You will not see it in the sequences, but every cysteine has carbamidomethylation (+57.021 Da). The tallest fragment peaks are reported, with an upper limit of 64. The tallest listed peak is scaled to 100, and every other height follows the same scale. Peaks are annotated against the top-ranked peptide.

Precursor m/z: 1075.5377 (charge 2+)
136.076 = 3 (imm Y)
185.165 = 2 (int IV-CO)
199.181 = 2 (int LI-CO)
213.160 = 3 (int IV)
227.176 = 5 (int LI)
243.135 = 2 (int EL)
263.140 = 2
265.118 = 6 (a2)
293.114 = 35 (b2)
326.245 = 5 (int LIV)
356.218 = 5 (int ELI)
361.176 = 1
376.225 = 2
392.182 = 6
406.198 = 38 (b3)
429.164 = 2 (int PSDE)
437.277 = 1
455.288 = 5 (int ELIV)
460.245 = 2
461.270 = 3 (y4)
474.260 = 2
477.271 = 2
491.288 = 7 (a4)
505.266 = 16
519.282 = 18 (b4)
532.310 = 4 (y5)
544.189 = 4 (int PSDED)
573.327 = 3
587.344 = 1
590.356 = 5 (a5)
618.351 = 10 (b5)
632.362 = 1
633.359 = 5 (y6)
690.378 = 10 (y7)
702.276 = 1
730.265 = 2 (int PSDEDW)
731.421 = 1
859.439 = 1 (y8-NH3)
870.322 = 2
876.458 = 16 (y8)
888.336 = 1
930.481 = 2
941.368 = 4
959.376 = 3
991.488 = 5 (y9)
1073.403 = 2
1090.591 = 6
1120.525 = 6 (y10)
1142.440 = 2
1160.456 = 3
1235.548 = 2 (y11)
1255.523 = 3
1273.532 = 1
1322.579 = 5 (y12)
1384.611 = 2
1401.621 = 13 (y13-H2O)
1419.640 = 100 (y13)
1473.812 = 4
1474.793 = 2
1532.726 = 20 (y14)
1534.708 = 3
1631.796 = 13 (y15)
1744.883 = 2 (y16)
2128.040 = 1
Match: YELIVIPSDEDWGTANSLK [99%]
Precursor mass error: +1.4 ppm
Bond coverage: 14 of 18
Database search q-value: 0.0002
Neutral mass: 2149.061 Da
Order not fixed by the main ion series: Y1-E2, N16-K19

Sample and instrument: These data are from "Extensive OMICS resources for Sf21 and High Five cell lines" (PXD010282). Species in the dataset: Spodoptera frugiperda and Trichoplusia ni. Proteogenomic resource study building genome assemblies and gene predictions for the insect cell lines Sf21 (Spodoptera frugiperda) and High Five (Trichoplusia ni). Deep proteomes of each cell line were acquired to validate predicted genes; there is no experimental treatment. Sample details: strain: High Five; material: cells; extract: tryptic peptides, high pH reversed-phase prefractionated; method: MaxQuant Andromeda peak list, HCD FTMS. Enzyme used for proteolysis: trypsin. Peaks come from MaxQuant's processed lists, in which most multiply charged fragments are given as 1+.